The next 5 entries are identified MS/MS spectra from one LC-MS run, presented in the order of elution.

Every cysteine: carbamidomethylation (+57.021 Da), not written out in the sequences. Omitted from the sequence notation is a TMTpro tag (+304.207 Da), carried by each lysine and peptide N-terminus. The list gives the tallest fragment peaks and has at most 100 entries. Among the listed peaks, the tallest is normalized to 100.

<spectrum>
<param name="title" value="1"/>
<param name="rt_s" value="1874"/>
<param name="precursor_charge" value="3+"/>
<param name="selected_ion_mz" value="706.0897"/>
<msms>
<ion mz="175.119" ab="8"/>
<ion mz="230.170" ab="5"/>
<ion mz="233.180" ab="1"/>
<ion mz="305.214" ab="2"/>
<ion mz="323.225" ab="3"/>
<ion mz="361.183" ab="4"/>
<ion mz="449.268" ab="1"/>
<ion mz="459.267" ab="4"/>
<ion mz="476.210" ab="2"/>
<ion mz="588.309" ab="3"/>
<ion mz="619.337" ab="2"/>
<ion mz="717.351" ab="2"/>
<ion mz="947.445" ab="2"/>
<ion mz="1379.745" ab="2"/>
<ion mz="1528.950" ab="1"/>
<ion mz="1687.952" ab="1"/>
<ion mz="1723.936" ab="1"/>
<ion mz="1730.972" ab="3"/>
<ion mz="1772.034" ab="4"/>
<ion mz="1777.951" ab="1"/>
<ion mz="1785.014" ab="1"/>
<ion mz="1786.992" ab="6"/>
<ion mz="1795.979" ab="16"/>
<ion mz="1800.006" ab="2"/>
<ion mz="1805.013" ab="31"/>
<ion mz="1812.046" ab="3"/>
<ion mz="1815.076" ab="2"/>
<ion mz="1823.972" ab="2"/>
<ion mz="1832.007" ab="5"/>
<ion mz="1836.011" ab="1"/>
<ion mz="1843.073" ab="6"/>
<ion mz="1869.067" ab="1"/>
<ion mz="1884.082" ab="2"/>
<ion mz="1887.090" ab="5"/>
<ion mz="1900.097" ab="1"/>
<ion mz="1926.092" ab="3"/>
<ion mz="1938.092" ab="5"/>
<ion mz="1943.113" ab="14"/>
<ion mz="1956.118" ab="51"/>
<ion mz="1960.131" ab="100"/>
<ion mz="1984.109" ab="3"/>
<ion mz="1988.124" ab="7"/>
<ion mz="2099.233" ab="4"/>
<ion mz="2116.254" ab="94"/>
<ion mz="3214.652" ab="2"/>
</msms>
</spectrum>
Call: KKTEEENAVR (90%)
Assigned peaks: 2116.254 p, 175.119 y1, 1843.073 b8, 1772.034 b7, 459.267 y4, 588.309 y5, 717.351 y6, 1379.745 y9, 947.445 y8, 1815.076 a8, 305.214 whole tag, 1528.950 b5

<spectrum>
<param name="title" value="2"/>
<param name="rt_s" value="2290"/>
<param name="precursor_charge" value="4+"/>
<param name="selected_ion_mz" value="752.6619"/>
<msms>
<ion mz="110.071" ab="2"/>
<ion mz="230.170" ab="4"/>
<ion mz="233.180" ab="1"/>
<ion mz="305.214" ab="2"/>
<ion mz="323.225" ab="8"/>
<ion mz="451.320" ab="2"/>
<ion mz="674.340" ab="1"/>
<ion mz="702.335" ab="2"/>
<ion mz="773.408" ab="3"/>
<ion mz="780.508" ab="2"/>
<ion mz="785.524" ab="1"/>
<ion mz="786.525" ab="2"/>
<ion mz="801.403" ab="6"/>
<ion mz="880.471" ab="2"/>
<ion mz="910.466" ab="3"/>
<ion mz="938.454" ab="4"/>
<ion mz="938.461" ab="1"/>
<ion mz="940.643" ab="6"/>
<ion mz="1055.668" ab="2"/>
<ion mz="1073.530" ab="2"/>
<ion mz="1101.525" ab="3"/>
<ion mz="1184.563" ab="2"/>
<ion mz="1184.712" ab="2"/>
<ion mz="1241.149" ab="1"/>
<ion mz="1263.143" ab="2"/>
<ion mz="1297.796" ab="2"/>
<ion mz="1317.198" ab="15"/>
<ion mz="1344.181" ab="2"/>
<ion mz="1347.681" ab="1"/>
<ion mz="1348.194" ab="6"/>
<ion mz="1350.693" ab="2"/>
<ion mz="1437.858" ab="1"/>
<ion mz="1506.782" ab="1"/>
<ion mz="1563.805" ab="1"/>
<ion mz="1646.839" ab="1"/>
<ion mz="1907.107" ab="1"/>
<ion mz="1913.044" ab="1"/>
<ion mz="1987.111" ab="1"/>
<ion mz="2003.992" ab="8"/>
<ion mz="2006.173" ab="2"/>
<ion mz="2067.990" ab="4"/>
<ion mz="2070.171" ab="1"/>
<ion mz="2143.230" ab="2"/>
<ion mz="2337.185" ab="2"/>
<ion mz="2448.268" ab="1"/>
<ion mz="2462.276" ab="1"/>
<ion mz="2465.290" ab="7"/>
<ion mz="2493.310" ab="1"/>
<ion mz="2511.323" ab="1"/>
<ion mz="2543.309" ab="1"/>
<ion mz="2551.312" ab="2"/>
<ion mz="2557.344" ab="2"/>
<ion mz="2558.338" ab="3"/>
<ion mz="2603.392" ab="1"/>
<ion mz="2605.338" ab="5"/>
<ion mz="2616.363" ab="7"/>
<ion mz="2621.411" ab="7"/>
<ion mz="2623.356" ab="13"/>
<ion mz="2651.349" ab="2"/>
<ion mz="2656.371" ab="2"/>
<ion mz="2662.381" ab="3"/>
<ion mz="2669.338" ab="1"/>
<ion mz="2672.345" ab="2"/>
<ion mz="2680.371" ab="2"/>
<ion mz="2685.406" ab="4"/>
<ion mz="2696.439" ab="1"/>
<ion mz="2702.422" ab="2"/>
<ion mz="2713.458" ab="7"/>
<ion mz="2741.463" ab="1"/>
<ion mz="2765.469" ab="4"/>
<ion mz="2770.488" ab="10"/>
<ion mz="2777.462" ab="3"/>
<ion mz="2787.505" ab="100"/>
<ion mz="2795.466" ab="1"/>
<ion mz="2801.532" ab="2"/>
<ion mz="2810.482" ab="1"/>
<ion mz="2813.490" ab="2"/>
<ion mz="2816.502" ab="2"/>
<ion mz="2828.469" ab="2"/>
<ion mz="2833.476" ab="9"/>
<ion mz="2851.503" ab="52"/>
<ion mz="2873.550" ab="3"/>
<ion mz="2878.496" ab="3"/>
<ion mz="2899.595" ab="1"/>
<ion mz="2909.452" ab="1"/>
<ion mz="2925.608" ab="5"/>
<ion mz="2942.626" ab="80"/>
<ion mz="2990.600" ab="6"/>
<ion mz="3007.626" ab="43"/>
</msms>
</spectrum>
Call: RGQTCVVHYTGM[Oxidation]LEDGKK (90%)
Assigned peaks: 3007.626 p, 2003.992 b15-CH4SO, 940.643 y3, 2067.990 b15, 110.071 immonium H, 451.320 y1, 1055.668 y4, 305.214 whole tag, 1184.712 y5, 1297.796 y6, 1563.805 b11, 1646.839 b12-CH4SO, 1437.858 y8-CH4SO, 1506.782 b10, 2493.310 b17-CH4SO

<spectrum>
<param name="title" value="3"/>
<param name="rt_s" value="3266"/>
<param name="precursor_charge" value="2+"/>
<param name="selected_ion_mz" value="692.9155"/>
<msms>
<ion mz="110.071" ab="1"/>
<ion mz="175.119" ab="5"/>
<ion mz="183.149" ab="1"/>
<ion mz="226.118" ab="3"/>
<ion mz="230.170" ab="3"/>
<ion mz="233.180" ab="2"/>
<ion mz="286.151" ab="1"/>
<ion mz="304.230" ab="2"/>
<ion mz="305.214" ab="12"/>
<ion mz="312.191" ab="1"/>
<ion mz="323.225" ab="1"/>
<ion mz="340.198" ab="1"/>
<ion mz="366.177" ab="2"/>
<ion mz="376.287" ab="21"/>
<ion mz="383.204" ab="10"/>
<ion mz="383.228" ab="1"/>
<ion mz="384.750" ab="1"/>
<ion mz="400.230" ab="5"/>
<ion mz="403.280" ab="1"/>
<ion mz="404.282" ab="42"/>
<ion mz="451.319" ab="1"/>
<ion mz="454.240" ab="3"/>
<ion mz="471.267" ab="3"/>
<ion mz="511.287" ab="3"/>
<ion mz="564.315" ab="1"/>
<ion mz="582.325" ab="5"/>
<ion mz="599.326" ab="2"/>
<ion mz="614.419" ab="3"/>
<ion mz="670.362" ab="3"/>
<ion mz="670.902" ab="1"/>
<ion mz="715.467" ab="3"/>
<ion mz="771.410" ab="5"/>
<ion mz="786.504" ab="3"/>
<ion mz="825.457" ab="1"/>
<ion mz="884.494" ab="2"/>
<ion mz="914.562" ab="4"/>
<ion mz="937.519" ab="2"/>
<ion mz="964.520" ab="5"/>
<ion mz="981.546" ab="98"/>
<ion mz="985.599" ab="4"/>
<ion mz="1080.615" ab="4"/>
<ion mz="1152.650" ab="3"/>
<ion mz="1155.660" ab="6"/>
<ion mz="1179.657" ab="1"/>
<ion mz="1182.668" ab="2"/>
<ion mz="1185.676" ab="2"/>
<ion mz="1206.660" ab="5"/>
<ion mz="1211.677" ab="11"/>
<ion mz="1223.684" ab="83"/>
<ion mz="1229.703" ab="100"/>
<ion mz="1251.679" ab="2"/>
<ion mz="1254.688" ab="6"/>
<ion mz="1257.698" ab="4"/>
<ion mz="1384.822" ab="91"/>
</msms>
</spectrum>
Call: VPLTAQAPQR (99%)
Assigned peaks: 981.546 y9, 1384.822 p, 404.282 b1, 376.287 a1, 305.214 whole tag, 383.204 y3-NH3, 175.119 y1, 771.410 y7, 582.325 int. PLTAQA, 964.520 y9-NH3, 400.230 y3, 985.599 b7, 914.562 b6, 670.362 y6, 614.419 b3, 471.267 y4, 511.287 int. PLTAQ, 715.467 b4, 786.504 b5, 454.240 y4-NH3, 884.494 y8, 599.326 y5, 312.191 int. PLT, 286.151 y2-NH3, 383.228 int. PLTA

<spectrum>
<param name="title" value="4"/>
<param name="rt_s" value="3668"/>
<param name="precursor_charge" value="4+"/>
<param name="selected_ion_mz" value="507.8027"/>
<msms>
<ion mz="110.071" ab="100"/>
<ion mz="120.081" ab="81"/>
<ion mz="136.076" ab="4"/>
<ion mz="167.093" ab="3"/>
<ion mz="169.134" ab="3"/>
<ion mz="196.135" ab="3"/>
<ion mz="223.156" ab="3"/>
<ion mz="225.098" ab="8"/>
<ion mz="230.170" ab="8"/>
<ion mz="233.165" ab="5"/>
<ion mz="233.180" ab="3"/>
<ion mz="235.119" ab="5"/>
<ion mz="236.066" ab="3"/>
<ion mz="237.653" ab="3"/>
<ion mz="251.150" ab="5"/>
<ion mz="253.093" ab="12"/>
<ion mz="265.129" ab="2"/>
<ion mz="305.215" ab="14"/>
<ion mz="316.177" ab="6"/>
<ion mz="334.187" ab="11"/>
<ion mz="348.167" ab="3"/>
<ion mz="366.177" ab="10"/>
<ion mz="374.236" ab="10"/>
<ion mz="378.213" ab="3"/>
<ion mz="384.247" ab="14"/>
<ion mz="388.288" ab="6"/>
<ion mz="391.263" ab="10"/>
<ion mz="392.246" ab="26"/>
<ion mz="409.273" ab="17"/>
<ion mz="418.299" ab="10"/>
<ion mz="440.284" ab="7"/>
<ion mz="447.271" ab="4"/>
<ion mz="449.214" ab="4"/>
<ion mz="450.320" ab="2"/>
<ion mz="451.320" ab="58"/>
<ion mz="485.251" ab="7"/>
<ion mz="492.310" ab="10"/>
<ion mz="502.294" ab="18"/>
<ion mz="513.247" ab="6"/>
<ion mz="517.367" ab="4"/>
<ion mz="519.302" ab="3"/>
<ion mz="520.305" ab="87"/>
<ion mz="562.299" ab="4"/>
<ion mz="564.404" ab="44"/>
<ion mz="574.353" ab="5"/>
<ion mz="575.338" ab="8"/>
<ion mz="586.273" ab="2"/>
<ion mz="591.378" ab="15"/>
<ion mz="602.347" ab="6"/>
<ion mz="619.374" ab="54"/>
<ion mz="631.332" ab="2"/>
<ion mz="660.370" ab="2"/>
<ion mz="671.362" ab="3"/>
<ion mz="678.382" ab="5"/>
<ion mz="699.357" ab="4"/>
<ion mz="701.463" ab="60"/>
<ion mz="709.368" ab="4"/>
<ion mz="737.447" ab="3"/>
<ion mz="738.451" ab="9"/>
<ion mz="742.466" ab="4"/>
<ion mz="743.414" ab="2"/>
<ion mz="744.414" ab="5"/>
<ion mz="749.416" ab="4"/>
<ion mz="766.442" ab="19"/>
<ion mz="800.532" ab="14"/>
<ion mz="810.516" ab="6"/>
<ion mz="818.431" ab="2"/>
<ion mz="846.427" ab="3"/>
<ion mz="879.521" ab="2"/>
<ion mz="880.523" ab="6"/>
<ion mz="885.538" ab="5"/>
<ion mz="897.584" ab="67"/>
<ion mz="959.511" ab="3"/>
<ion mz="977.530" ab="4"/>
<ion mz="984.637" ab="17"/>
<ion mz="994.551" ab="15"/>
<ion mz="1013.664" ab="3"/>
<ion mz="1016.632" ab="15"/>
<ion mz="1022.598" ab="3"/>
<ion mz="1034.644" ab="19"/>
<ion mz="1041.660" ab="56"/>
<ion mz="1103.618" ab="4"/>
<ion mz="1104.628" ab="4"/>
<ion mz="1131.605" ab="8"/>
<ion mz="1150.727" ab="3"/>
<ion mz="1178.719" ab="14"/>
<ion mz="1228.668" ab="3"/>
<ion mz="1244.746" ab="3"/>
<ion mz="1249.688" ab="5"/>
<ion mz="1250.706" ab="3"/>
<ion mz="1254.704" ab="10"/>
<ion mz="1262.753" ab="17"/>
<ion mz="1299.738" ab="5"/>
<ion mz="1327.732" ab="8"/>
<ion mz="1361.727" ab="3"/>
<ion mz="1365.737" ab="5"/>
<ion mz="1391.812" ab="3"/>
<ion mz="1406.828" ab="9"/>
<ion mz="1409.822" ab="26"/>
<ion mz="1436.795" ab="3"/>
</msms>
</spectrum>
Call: SQVFIDHPVHLK (99%)
Assigned peaks: 110.071 immonium H, 520.305 b2, 120.081 immonium F, 897.584 y5, 701.463 y3, 451.320 y1, 619.374 b3, 564.404 y2, 1409.822 y9, 392.246 b1, 1034.644 y6, 766.442 b4, 502.294 b2-H2O, 1262.753 y8, 591.378 a3, 994.551 b6, 800.532 y4, 305.215 whole tag, 253.093 int. DH, 334.187 int. HPV, 492.310 a2, 366.177 int. IDH, 738.451 a4, 575.338 y7++, 1327.732 b9, 1131.605 b7, 225.098 int. DH-CO, 513.247 int. FIDH, 602.347 b3-NH3, 235.119 int. HP, 1299.738 a9, 251.150 int. HL, 749.416 b4-NH3, 449.214 int. DHPV, 977.530 b6-NH3, 1104.628 a7 isotope, 447.271 int. PVHL, 1103.618 a7, 223.156 int. HL-CO, 1228.668 b8, 1244.746 y8-H2O, 1391.812 y9-H2O, 879.521 b5

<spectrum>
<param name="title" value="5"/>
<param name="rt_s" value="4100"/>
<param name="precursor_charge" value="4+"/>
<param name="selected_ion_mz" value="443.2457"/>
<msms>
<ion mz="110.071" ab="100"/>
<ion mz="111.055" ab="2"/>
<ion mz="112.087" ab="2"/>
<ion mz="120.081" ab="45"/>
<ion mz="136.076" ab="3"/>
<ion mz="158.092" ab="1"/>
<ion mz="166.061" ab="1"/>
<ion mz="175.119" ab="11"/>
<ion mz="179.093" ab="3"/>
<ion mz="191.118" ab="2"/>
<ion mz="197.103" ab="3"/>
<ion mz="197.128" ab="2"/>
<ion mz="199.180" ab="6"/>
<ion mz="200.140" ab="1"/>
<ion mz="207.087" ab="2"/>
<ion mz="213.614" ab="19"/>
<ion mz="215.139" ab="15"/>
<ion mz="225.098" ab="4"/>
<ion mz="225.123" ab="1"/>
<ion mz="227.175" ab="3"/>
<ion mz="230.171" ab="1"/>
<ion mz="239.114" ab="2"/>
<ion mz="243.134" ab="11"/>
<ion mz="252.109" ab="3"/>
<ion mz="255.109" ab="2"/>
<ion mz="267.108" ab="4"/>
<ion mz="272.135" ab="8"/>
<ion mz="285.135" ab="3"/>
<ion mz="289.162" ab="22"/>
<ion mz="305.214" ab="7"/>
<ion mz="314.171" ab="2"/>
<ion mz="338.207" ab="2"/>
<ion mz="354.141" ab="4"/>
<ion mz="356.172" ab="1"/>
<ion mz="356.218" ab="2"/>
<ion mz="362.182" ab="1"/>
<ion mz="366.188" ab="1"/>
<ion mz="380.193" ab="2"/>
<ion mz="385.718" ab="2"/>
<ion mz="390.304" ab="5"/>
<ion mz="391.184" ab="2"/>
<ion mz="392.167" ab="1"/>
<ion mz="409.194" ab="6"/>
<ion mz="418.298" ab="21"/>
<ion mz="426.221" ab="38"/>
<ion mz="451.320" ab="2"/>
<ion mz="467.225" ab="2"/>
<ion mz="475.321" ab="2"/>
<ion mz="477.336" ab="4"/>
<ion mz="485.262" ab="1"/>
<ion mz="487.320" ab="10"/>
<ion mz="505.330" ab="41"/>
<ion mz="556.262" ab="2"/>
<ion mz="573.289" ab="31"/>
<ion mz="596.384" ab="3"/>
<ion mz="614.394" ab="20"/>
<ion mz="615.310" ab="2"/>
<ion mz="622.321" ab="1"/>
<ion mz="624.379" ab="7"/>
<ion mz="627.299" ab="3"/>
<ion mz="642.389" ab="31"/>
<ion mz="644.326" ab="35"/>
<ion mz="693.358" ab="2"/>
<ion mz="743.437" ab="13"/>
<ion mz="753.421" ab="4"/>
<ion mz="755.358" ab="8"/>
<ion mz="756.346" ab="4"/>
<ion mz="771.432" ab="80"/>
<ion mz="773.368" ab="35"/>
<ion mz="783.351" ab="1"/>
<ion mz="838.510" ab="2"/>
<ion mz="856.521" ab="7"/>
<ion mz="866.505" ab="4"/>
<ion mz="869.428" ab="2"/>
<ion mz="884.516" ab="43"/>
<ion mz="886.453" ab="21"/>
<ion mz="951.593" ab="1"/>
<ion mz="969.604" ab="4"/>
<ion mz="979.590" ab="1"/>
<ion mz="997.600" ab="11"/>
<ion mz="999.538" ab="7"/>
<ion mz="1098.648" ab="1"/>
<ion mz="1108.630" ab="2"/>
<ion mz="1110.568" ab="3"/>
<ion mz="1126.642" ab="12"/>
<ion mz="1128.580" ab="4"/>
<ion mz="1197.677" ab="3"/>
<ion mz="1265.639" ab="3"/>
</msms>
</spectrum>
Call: LSHELLEAFHNR (99%)
Assigned peaks: 110.071 immonium H, 771.432 b4, 120.081 immonium F, 884.516 b5, 505.330 b2, 426.221 y3, 644.326 y5, 773.368 y6, 642.389 b3, 573.289 y4, 289.162 y2, 418.298 b1, 886.453 y7, 614.394 a3, 213.614 y3++, 215.139 int. EL-CO, 743.437 a4, 1126.642 b7, 175.119 y1, 997.600 b6, 243.134 int. EL, 487.320 b2-H2O, 755.358 y6-H2O, 272.135 y2-NH3, 305.214 whole tag, 624.379 b3-H2O, 999.538 y8, 856.521 a5, 409.194 y3-NH3, 199.180 int. LL-CO, 390.304 a1, 753.421 b4-H2O, 1128.580 y9, 225.098 int. SH, 354.141 int. SHE, 267.108 int. HE, 969.604 a6, 477.336 a2, 866.505 b5-H2O, 756.346 y6-NH3, 285.135 int. FH, 252.109 int. HN, 197.103 int. SH-CO, 1265.639 y10, 1197.677 b8, 627.299 y5-NH3, 227.175 int. LL, 1110.568 y9-H2O, 314.171 int. LEA, 1108.630 b7-H2O, 112.087 immonium R-NH3, 556.262 y4-NH3, 467.225 int. SHEL, 239.114 int. HE-CO, 338.207 int. ELL-H2O, 380.193 int. HEL, 356.218 int. ELL, 207.087 int. SH-H2O, 869.428 y7-NH3, 362.182 int. HEL-H2O, 356.172 int. AFH, 979.590 b6-H2O, 158.092 y1-NH3, 225.123 int. EL-H2O, 1098.648 a7, 485.262 int. ELLE

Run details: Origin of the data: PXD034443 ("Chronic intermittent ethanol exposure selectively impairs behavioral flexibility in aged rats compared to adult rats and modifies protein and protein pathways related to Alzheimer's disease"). The sample derives from Rattus norvegicus. Experimental condition: material: hippocampus; time: young adult (8 weeks old at start); tmt mix: ethanol gavage and water gavage rats; fraction: 8. Cleaved with trypsin. Note that the instrument was Q Exactive HF.